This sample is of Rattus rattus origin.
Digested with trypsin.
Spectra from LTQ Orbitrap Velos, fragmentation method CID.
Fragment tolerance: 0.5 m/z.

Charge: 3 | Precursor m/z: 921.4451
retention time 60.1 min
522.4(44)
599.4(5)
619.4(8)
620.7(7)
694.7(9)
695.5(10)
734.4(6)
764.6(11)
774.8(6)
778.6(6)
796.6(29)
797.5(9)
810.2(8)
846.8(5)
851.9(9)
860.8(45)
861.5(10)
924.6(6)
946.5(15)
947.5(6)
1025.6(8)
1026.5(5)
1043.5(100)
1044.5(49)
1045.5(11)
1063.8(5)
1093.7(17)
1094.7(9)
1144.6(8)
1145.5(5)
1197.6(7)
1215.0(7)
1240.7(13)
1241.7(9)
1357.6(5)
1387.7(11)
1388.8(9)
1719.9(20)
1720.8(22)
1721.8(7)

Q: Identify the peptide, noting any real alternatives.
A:
1) (+304.21)-YNLTPSIFFC(+57.02)ATPPDDGNLC(+57.02)R: 99%

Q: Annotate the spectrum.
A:
mz,ion
619.4,y(5)
734.4,y(6)
946.5,y(8)
1043.5,y(9)
522.4,y(9)++
1144.6,y(10)
695.5,b(3)
796.6,b(4)
1093.7,b(7)
1240.7,b(8)
1387.7,b(9)
694.7,b(9)++
774.8,b(10)++
810.2,b(11)++
1719.9,b(12)
860.8,b(12)++
1215.0,b(19)++
1197.6,y(11)-H2O
599.4,y(11)-H2O++
1357.6,y(12)-H2O
778.6,b(4)-H2O
1063.8,b(16)-H2O++
797.5,b(4) isotope
947.5,y(8) isotope
1044.5,y(9) isotope
1094.7,b(7) isotope
1145.5,y(10) isotope
1241.7,b(8) isotope
1388.8,b(9) isotope
1720.8,b(12) isotope

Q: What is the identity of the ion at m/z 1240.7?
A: m/z 1240.7 corresponds to b(8), i.e. the first 8 residues (YNLTPSIF), charge 1+.

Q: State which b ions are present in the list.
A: b3, b4, b7, b8, b9, b10, b11, b12 and b19.

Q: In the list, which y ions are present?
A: y5, y6, y8, y9 and y10.

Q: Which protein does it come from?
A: Sorbitol dehydrogenase (Sord, P27867, Rattus norvegicus), residues 111 to 131.